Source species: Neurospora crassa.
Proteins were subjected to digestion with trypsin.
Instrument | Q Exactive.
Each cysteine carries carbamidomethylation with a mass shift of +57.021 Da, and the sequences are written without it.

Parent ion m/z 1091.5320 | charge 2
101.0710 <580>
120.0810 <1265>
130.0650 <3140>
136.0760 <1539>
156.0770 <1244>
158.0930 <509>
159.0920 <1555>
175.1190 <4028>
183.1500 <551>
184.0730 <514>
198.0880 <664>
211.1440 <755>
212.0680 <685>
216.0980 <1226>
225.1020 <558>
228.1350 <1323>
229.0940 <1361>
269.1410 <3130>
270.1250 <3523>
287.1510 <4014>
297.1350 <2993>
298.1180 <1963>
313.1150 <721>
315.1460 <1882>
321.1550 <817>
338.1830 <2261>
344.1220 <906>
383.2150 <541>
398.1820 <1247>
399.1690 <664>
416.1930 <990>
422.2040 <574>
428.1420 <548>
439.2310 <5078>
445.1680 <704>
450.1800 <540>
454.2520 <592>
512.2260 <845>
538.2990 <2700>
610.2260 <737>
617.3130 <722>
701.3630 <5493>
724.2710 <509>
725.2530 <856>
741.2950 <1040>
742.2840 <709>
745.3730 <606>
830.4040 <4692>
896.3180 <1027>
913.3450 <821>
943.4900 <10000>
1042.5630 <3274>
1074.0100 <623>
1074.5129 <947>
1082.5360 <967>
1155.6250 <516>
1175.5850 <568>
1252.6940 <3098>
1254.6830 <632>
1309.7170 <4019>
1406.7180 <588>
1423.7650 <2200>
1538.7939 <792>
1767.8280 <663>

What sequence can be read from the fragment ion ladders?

The precursor ion (m/z 1091.5320, charge 2+) has a neutral mass of 2181.049 Da.

y ladder, read from the C-terminal end, beginning with water plus a proton (19.018):
y1 175.1190: +156.1012 = R
y2 338.1830: +163.0640 = Y
y3 439.2310: +101.0480 = T
y4 538.2990: +99.0680 = V
y5 701.3630: +163.0640 = Y
y6 830.4040: +129.0410 = E
y7 943.4900: +113.0860 = L/I
y8 1042.5630: +99.0730 = V
y10 1252.6940: +210.1310 = possibly L/I + P (order not shown)
y11 1309.7170: +57.0230 = G
y12 1423.7650: +114.0480 = N
y13 1538.7939: +115.0289 = D
From the final y ion to the whole peptide (MH+): 643.26 = a stretch that the mass alone does not identify

b series, N-terminal residue first, counted from a proton (1.007):
b2 315.1460: +314.1387 = possibly Q + W (order not shown)
b3 416.1930: +101.0470 = T

Across the two ladders, b 416.1930 to the complement of y 1538.7939: 228.08 = possibly M + P, or N + N (order not shown)

These steps get as far as [314.1387 Da]T[228.08 Da]DNG[210.1310 Da]VLEYVTYR, leaving the gaps open. Leu and Ile weigh the same, so both are written L.

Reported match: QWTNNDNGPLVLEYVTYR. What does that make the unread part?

The gap of 314.1387 is QW, calculated 314.138.
The gap of 228.08 is NN, calculated 228.086.
The gap of 210.1310 is PL, calculated 210.137.
Calculated mass 2181.049 Da; observed 2181.049 Da.

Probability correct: 99%
Fragment ions: a1 = 101.0710, immonium Y = 136.0760, y1-NH3 = 158.0930, immonium W = 159.0920, y1 = 175.1190, int. PL-CO = 183.1500, int. TN-H2O = 198.0880, int. PL = 211.1440, int. TN = 216.0980, int. NN = 229.0940, a2 = 287.1510, b2-H2O = 297.1350, b2-NH3 = 298.1180, b2 = 315.1460, y2-NH3 = 321.1550, y2 = 338.1830, int. NND = 344.1220, b3-H2O = 398.1820, b3-NH3 = 399.1690, b3 = 416.1930, y3-NH3 = 422.2040, y3 = 439.2310, int. TNND = 445.1680, b4-H2O = 512.2260, y4 = 538.2990, y5 = 701.3630, b6-H2O = 741.2950, b6-NH3 = 742.2840, y6 = 830.4040, b8-NH3 = 913.3450, y7 = 943.4900, y8 = 1042.5630, prec-H2O^2 = 1082.5360, y10 = 1252.6940, y11 = 1309.7170, y12 = 1423.7650, y13 = 1538.7939